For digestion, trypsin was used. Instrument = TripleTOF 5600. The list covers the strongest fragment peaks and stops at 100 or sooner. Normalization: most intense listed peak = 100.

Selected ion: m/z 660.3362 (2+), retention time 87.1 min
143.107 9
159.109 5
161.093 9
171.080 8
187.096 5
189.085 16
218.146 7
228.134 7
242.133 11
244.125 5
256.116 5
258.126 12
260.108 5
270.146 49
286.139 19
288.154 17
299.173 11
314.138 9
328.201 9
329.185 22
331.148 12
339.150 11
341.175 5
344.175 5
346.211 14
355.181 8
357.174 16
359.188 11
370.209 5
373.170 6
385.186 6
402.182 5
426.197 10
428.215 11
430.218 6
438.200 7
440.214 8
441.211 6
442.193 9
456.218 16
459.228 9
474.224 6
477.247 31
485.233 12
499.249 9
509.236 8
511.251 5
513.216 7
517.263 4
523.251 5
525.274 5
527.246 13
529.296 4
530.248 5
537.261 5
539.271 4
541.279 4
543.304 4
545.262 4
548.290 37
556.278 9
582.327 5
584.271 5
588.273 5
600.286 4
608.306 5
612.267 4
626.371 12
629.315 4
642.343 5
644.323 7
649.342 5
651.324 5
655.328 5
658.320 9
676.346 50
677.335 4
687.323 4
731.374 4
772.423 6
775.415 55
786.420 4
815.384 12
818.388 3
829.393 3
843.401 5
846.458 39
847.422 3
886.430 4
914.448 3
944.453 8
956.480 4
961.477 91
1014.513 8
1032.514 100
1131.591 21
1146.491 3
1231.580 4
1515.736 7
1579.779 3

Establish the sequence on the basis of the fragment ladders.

The precursor appears at m/z 660.3362 with charge 2+; its neutral mass is 1318.658 Da.

y ladder (C-terminus first), start = water + proton (19.018):
y2 218.146: +199.128 = a gap, perhaps A + K
y3 346.211: +128.065 = Q
y4 477.247: +131.036 = M
y5 548.290: +71.043 = A
y6 676.346: +128.056 = Q
y7 775.415: +99.069 = V
y8 846.458: +71.043 = A
y9 961.477: +115.019 = D
y10 1032.514: +71.037 = A
y11 1131.591: +99.077 = V
Remainder from the last y ion to MH+: 188.07 = a gap, perhaps G + M, or S + T

Stepping through the b ions from the N-terminus, beginning from a proton (1.007):
b2 189.085: +188.078 = a gap, perhaps G + M, or S + T
b3 288.154: +99.069 = V
b4 359.188: +71.034 = A
b5 474.224: +115.036 = D
b6 545.262: +71.038 = A
b7 644.323: +99.061 = V

Putting the steps together: {188.078}VADAVQAMQ{199.128}. This is not a full sequence.

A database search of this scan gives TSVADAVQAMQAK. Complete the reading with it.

Gap 188.078 -> TS (188.080)
Gap 199.128 -> AK (199.132)
Whole peptide: calculated 1318.655 Da, measured 1318.658.

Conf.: secure, 99%
Fragment assignments: 1032.514: y10, 961.477: y9, 775.415: y7, 676.346: y6, 270.146: b3-H2O, 846.458: y8, 548.290: y5, 477.247: y4, 329.185: y3-NH3, 1131.591: y11, 286.139: internal VAD, 288.154: b3, 189.085: b2, 357.174: internal VADA, 456.218: b5-H2O, 346.211: y3, 527.246: b6-H2O, 359.188: b4, 299.173: internal AVQ, 161.093: a2, 328.201: y3-H2O, 944.453: y9-NH3, 1014.513: y10-H2O, 218.146: y2, 228.134: internal VQ, 644.323: b7, 373.170: internal SVAD, 474.224: b5, 260.108: internal MQ, 651.324: parent-H2O^2, 370.209: internal AVQA, 402.182: internal AMQA, 517.263: a6, 545.262: b6